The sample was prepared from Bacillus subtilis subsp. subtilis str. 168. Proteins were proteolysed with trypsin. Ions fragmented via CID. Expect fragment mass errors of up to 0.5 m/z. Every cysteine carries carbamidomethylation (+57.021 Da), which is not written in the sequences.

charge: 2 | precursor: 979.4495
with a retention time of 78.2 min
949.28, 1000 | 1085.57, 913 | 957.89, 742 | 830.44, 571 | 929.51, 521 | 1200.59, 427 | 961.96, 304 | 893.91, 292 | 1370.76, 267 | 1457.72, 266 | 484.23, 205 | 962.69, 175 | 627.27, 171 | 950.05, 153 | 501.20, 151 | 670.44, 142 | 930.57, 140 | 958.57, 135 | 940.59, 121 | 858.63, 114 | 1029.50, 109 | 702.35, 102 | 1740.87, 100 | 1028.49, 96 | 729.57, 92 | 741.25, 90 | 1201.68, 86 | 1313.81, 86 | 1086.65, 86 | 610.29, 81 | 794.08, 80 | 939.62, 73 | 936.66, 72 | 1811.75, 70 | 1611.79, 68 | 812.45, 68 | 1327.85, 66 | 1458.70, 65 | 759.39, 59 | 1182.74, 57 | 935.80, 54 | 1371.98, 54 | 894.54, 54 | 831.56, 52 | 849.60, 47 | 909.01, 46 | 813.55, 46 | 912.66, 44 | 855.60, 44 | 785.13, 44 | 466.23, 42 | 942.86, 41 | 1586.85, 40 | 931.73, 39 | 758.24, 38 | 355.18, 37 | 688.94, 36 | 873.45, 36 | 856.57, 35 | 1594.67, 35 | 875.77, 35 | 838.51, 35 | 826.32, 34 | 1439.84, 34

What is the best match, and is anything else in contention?
1. [Carbamyl]-QAEESGLDGVVCSVHEAK: 0.90

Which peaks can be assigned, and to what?
355.18 -> b(3)-NH3, 466.23 -> y(4)-H2O, 484.23 -> b(4)-NH3 or y(4), 501.20 -> b(4), 627.27 -> b(6)-H2O, 670.44 -> y(6), 729.57 -> y(14) 2+, 741.25 -> b(7)-NH3, 758.24 -> b(7), 794.08 -> y(15) 2+, 812.45 -> y(7)-H2O, 813.55 -> y(7)-H2O 13C, 830.44 -> y(7), 831.56 -> y(7) 13C, 849.60 -> y(16)-H2O 2+, 858.63 -> y(16) 2+, 873.45 -> b(8), 893.91 -> y(17) 2+, 929.51 -> y(8), 930.57 -> y(8) 13C, 1028.49 -> y(9), 1029.50 -> b(10), 1085.57 -> y(10), 1086.65 -> y(10) 13C, 1182.74 -> y(11)-H2O, 1200.59 -> y(11), 1201.68 -> y(11) 13C, 1313.81 -> y(12), 1370.76 -> y(13), 1439.84 -> y(14)-H2O, 1457.72 -> y(14), 1458.70 -> y(14) 13C, 1586.85 -> y(15), 1594.67 -> b(15)-NH3, 1611.79 -> b(15), 1740.87 -> b(16), 1811.75 -> b(17)

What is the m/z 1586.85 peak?
That's y(15) at m/z 1586.85, in other words the last 15 residues (ESGLDGVVCSVHEAK), charge 1+.

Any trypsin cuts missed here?
Zero missed sites.

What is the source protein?
Orotidine 5'-phosphate decarboxylase (pyrF, P25971), residues 150 to 167.

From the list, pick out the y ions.
y6, y7, y8, y9, y10, y11, y12, y13, y14, y15, y16 and y17.